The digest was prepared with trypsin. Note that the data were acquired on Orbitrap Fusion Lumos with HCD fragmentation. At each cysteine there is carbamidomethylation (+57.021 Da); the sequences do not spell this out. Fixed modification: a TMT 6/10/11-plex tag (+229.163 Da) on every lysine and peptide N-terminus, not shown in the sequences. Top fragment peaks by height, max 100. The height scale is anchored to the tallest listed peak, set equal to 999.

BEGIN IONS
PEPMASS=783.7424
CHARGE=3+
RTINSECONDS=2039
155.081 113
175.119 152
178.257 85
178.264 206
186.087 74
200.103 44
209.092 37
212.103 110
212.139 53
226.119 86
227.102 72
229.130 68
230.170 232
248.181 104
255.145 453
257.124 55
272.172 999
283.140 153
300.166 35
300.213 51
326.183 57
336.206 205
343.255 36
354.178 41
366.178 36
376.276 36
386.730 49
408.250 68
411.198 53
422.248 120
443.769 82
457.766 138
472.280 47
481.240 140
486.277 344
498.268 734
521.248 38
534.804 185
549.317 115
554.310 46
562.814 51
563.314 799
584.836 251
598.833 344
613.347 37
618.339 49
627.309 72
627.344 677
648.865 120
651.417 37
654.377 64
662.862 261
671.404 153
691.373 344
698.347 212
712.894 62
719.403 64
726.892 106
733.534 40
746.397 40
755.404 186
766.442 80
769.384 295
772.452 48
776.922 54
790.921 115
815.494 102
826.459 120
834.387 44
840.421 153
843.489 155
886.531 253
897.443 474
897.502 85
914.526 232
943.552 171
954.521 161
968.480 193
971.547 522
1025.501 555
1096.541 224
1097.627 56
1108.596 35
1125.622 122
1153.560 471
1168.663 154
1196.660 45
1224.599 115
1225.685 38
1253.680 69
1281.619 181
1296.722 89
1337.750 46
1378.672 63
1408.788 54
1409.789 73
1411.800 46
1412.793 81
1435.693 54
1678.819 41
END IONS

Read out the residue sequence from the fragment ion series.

Precursor at m/z 783.7424 and 3+, hence neutral mass 2348.205 Da.

y series, C-terminal end first, starting from the mass of water plus a proton (19.018):
y1 175.119: +156.101 = R
y2 272.172: +97.053 = P
y4 498.268: +226.096 = maybe E + P; order not shown
y5 627.309: +129.041 = E
y6 698.347: +71.038 = A
y7 769.384: +71.037 = A
y8 840.421: +71.037 = A
y9 897.443: +57.022 = G
y10 968.480: +71.037 = A
y11 1025.501: +57.021 = G
y12 1096.541: +71.040 = A
y13 1153.560: +57.019 = G
y14 1224.599: +71.039 = A
y15 1281.619: +57.020 = G
y16 1378.672: +97.053 = P
y17 1435.693: +57.021 = G
y(n) 1678.819: +243.126 = maybe R + S; order not shown
Mass difference, last y ion to MH+: 670.39 = a gap that this step does not resolve

Reading the b ions from the N-terminus, with a proton (1.007) as the start:
b1 343.255: +342.248 = L/I with the terminal +229.16
b(n) 671.404: +328.149 = a gap that this step does not resolve
b(n) 772.452: +101.048 = T
b(n) 843.489: +71.037 = A
b(n) 914.526: +71.037 = A
b(n) 971.547: +57.021 = G
b(n) 1125.622: +154.075 = maybe G + P; order not shown
b(n) 1196.660: +71.038 = A
b(n) 1253.680: +57.020 = G

Putting the steps together: L{328.149}TAAGPGAGAGAGAAAE{226.096}PR. This is not a full sequence. Read L as L or I.

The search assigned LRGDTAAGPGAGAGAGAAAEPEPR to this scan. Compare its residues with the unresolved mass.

- RGD: calculated 328.150, observed 328.149
- PE: calculated 226.095, observed 226.096
Total: 2348.204 Da calculated, 2348.205 Da from the precursor.

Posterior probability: 0.99
Annotated peaks:
175.119: y1
272.172: y2
498.268: y4
627.309: y5
698.347: y6
769.384: y7
840.421: y8
897.443: y9
968.480: y10
1025.501: y11
1096.541: y12
1153.560: y13
1224.599: y14
1281.619: y15
1378.672: y16
1435.693: y17
1678.819: y20
343.255: b1
671.404: b4
336.206: b4++
772.452: b5
386.730: b5++
843.489: b6
422.248: b6++
914.526: b7
457.766: b7++
971.547: b8
486.277: b8++
534.804: b9++
1125.622: b10
563.314: b10++
1196.660: b11
598.833: b11++
1253.680: b12
627.344: b12++
662.862: b13++
691.373: b14++
726.892: b15++
755.404: b16++
790.921: b17++
255.145: y2-NH3
481.240: y4-NH3
654.377: b4-NH3
826.459: b6-NH3
897.502: b7-NH3
954.521: b8-NH3
1108.596: b10-NH3
554.310: b10-H2O++
618.339: b12-H2O++
746.397: b16-H2O++
815.494: a6
886.531: a7
943.552: a8
1097.627: a10
1168.663: a11
1225.685: a12
155.081: internal GP
186.087: internal GAG
200.103: internal AAG
209.092: internal EP-H2O
212.103: internal GPG
226.119: internal AGP
227.102: internal EP
257.124: internal GAGA
283.140: internal AGPG
354.178: internal PGAGA
411.198: internal PGAGAG
230.170: whole tag